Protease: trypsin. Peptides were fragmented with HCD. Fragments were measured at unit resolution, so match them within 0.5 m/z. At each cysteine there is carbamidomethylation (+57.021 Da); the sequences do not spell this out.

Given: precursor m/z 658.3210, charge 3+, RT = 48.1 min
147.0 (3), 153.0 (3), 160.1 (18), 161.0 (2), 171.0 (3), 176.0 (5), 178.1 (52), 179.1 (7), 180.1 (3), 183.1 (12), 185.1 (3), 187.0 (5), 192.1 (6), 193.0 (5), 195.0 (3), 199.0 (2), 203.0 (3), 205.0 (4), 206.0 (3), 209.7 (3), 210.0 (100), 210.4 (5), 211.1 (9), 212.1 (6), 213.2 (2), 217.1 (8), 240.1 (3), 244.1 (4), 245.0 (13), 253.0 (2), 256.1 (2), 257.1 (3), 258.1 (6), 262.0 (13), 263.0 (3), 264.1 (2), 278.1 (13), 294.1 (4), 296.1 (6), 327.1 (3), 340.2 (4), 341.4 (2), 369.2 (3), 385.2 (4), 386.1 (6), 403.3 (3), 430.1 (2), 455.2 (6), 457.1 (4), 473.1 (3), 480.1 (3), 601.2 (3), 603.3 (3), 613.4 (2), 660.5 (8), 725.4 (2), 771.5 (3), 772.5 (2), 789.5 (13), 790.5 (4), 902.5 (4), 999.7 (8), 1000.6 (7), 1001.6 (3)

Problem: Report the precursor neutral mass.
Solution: Multiplying (m/z − 1.00728) by 3 gives a neutral mass of 1971.941 Da.

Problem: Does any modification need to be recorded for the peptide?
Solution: No, none to report.

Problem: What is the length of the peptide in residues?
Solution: Length: 18 residues.

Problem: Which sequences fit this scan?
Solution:
#1 DEIDQQSSAPLEGSLQQK [very high]

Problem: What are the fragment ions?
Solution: y3 = 403.3, y5 = 603.3, y6 = 660.5, y7 = 789.5, y8 = 902.5, y9 = 999.7, b2 = 245.0, b5 = 601.2, y7-H2O = 771.5, b3-H2O = 340.2, a2 = 217.1, y7 M+1 = 790.5

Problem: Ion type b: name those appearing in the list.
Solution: b2 and b5.

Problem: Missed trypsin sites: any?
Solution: Zero missed sites.

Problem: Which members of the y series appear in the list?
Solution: y3, y5, y6, y7, y8 and y9.